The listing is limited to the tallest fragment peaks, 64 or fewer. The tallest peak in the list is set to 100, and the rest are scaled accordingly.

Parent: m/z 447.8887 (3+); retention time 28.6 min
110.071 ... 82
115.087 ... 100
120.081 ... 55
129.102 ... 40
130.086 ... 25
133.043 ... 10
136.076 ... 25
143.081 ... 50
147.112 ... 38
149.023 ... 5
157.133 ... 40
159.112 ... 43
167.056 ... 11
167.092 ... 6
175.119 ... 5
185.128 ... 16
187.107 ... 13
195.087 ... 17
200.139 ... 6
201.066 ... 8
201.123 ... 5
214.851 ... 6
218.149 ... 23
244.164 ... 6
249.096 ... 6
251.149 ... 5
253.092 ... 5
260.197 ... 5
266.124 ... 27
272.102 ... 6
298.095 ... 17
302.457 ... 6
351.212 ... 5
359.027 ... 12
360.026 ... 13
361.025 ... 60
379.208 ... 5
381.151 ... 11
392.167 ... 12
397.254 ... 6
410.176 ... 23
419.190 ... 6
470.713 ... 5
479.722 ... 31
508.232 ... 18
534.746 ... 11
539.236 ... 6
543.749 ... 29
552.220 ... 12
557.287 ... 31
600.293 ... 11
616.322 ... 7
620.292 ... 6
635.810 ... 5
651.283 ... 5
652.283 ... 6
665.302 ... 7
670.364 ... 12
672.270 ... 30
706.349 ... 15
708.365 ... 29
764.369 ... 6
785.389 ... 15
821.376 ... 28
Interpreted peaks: 147.112 [y1], 218.149 [y2], 706.349 [y6], 821.376 [y7], 479.722 [y8++], 508.232 [y9++], 543.749 [y10++], 600.293 [y11++], 635.810 [y12++], 143.081 [b2], 129.102 [y1-H2O], 130.086 [y1-NH3], 200.139 [y2-H2O], 201.123 [y2-NH3], 419.190 [y3-NH3], 470.713 [y8-H2O++], 534.746 [y10-H2O++], 115.087 [a2], 157.133 [int. AI-CO], 167.092 [int. GH-CO], 185.128 [int. AI], 195.087 [int. GH], 253.092 [int. HD], 266.124 [int. AGH], 379.208 [int. IAGH], 381.151 [int. AGHD], 110.071 [imm. H]
Candidate: AAIAGHDGNVW[+31.9898]AK
Match confidence: fairly confident, 90%
Theoretical neutral mass: 1340.6473 Da
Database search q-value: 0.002
Protein match: Profilin (100114163, A0A7M7G7T1)
Protein positions: 20-32
Order not shown by the fragments: G8-W11

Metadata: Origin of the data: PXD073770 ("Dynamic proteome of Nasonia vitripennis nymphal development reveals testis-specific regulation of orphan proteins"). The origin of the sample is Nasonia vitripennis. Cleaved with trypsin. The spectra were recorded on Q Exactive HF.